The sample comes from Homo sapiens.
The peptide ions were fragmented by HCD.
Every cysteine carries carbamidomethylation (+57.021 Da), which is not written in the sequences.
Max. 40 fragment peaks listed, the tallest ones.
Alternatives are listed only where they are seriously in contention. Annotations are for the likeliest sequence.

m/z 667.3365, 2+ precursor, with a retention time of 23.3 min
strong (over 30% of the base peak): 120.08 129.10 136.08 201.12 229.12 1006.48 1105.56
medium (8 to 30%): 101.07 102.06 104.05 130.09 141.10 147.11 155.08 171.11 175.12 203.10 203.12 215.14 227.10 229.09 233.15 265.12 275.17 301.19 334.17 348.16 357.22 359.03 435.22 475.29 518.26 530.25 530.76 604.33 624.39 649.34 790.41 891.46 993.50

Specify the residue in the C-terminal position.
Lysine, symbol K.

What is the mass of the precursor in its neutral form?
The neutral mass is 1332.658 Da, from (m/z − 1.00728) × 2.

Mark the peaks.
147.11 = y1+ +K; 275.17 = y2+ +Q; 475.29 = y4+ +SL; 604.33 = y5+ +E; 790.41 = y6+ +W; 891.46 = y7+ +T; 1006.48 = y8+ +D; 1105.56 = y9+ +V; 229.12 = b2+ +VE; 129.10 = y1-H2O+; 130.09 = y1-NH3+; 201.12 = a2+; 101.07 = Imm-Q; 102.06 = Imm-E

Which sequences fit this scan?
{"VEVDTWESLQK": "secure"}

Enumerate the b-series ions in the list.
b2.